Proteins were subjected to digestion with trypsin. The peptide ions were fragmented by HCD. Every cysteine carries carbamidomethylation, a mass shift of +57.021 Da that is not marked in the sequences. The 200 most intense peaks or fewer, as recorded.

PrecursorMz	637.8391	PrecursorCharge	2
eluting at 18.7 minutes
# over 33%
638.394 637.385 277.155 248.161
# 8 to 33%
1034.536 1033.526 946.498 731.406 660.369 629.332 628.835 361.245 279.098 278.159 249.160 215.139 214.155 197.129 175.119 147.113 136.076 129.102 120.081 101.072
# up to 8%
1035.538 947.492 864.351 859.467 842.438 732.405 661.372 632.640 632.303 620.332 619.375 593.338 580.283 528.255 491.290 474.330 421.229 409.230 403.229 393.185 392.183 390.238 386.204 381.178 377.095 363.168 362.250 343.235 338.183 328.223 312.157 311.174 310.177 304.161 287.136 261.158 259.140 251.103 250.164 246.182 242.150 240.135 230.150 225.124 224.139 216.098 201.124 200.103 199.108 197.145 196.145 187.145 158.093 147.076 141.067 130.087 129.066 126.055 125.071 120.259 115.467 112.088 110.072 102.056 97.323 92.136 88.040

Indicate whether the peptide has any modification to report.
No modification to report.

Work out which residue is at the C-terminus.
Arginine (R)

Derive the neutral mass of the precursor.
Using (m/z − 1.00728) × 2, the mass is 1273.664 Da.

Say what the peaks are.
ion	m/z
y1	175.119
y10	1033.526
y7	731.406
y6	660.369
a2	214.155
y10 isotope	1034.536
prec-H2O++	628.835
a1	101.072
prec-H2O++ isotope	629.332
y9	946.498
y6 isotope	661.372
y2-NH3	287.136
b2	242.150
y7 isotope	732.405
y8	859.467
b2-H2O	224.139
y3	403.229
y1-NH3	158.093
b2-NH3	225.124
imm. E	102.056
y10 2nd isotope	1035.538
b3-NH3	312.157
imm. R-NH3	112.088
y2	304.161
b3-H2O	311.174
y3-NH3	386.204
y8-H2O++	421.229
y8-NH3	842.438

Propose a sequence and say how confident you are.
* QLSSQAGTVVER | 99%

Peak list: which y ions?
y1, y2, y3, y6, y7, y8, y9 and y10.

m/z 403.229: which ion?
The ion observed at m/z 403.229 is y3. It represents the last 3 residues (VER), charge 1+.

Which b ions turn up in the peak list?
b2.

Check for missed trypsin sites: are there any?
It has none.